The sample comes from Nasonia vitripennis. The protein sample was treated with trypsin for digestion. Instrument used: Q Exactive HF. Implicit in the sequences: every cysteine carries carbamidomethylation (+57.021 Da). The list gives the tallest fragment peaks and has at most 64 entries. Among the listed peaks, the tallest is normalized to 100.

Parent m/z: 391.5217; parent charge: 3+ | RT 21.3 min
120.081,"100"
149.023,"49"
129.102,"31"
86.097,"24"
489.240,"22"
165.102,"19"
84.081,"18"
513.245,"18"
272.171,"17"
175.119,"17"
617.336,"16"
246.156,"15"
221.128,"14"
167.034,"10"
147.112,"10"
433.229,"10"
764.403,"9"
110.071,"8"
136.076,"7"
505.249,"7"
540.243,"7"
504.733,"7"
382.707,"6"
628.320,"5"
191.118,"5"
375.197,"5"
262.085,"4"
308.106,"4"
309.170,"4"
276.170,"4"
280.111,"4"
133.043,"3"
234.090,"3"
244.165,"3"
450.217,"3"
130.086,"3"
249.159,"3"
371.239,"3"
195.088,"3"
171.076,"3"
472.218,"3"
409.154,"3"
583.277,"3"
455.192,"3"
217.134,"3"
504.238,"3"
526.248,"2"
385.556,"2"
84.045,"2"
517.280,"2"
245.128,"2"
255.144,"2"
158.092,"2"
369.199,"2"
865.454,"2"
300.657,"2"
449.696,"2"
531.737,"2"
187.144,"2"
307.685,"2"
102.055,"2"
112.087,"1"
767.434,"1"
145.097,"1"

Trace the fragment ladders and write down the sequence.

Precursor m/z 391.5217, charge 3+, neutral mass 1171.543 Da.

y ladder (C-terminus first), start = water + proton (19.018):
y1 175.119: +156.101 = R
y2 246.156: +71.037 = A
y3 375.197: +129.041 = E
y4 489.240: +114.043 = N
y5 617.336: +128.096 = K
y6 764.403: +147.067 = F
y7 865.454: +101.051 = T
Remainder from the last y ion to MH+: 307.10 = perhaps C(+57.02) + F (order unknown)

b series, read from the N-terminus, beginning at a proton (1.007):
b2 308.106: +307.099 = perhaps C(+57.02) + F (order unknown)
b3 409.154: +101.048 = T

That gives [gap 307.099]TFKNEAR; these steps do not settle the rest.

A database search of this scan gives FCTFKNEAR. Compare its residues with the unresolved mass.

The gap of 307.099 is FC[+57.0215], calculated 307.099.
The whole peptide comes to 1171.544 Da, against 1171.543 measured.

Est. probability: 99%
Marked peaks:
y1	175.12
y2	246.16
y3	375.20
y4	489.24
y4^2+	245.13
y5	617.34
y5^2+	309.17
y6	764.40
y6^2+	382.71
y7	865.45
y7^2+	433.23
y8^2+	513.25
b2	308.11
b3	409.15
y1-17	158.09
y4-17	472.22
y5-17^2+	300.66
y8-18^2+	504.24
y8-17^2+	504.73
a2	280.11
internal CT-28	234.09
internal CT	262.09
internal FK	276.17
E-18 immonium	84.05
K-17 immonium	84.08
E immonium	102.06
R-17 immonium	112.09
F immonium	120.08
C(cam) immonium	133.04